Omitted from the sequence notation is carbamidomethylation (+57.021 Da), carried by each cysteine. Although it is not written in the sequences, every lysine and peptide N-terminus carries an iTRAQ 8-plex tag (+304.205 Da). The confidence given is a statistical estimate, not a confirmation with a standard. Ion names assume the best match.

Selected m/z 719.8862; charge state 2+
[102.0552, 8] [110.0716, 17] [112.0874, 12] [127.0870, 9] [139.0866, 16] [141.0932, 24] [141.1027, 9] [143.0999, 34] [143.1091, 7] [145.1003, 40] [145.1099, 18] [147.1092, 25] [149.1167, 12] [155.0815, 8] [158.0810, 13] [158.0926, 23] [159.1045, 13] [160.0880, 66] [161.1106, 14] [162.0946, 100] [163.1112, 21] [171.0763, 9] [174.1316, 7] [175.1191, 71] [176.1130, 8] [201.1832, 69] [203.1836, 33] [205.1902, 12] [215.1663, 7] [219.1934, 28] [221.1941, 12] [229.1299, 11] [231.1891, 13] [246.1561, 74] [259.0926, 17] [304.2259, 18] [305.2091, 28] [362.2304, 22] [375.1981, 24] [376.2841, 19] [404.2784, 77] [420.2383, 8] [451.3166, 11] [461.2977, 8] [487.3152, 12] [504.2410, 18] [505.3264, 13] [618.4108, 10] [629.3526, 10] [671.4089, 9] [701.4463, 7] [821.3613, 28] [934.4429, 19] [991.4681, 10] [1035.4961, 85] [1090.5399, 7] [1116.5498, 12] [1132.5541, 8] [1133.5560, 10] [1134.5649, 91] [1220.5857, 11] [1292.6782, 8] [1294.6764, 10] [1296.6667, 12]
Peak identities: y1 (175.12), y2 (246.16), y3 (375.20), y4 (504.24), y7 (821.36), y8 (934.44), y9 (1035.50), b1 (404.28), b2 (505.33), b3 (618.41), y1-NH3 (158.09), y2-NH3 (229.13), b2-H2O (487.32), b4-H2O (701.45), a1 (376.28), E immonium (102.06), R-NH3 immonium (112.09)
ID: VTLTSEEEAR, probability 99%
Modified residues: only the fixed ones; Chemical formula: C53[13C]7H103N16[15N]O23; Calculated monoisotopic mass: 1437.7618 Da; Mass error: -2.7 ppm; Share of listed intensity explained: 35%; Bonds covered: 7 of 9; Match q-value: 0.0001; Residues the ladder does not order: T4-E6

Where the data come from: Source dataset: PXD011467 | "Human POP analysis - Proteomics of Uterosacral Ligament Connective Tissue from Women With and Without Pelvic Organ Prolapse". Organism(s): Homo sapiens. Experimental condition: material: uterosacral ligament connective tissue. Digested with trypsin. Instrument = Q Exactive.